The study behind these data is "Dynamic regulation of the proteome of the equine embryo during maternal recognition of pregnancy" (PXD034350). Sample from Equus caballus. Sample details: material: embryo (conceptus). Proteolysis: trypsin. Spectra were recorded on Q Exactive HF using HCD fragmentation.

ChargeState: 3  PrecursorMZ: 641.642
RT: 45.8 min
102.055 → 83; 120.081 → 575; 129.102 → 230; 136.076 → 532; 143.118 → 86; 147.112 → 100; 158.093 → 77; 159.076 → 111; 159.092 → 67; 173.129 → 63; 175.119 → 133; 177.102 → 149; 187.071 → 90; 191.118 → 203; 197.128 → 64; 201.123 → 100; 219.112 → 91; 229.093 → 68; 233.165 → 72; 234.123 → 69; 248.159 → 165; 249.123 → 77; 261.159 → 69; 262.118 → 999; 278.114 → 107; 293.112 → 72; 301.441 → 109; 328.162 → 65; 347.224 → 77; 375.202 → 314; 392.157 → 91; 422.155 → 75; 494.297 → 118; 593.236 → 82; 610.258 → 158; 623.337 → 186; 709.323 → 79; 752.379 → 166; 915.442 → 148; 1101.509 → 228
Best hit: AFYNNVLGEYEEFVTK [near certain]
Modifications: none
Calculated mass: 1921.9098 Da
Intensity explained: 64%
Backbone bonds with an ion: 11 of 15
Measured neutral mass: 1921.904 Da
Stretches of unproven order: A1-F2, Y3-N5, G8-E9
Ions assigned:
E immonium 102.055
F immonium 120.081
y(1)-H2O+ 129.102
Y immonium 136.076
y(1)+ 147.112
internal GE-CO 159.076
internal VT-CO 173.129
internal GE 187.071
a(2)+ 191.118
internal VT 201.123
b(2)+ 219.112
internal NN 229.093
y(2)+ 248.159
internal YN 278.114
internal EY 293.112
internal NNV 328.162
y(3)+ 347.224
internal YNN 392.157
internal EYE 422.155
y(4)+ 494.297
b(5)-NH3+ 593.236
b(5)+ 610.258
y(5)+ 623.337
b(6)+ 709.323
y(6)+ 752.379
y(7)+ 915.442
y(9)+ 1101.509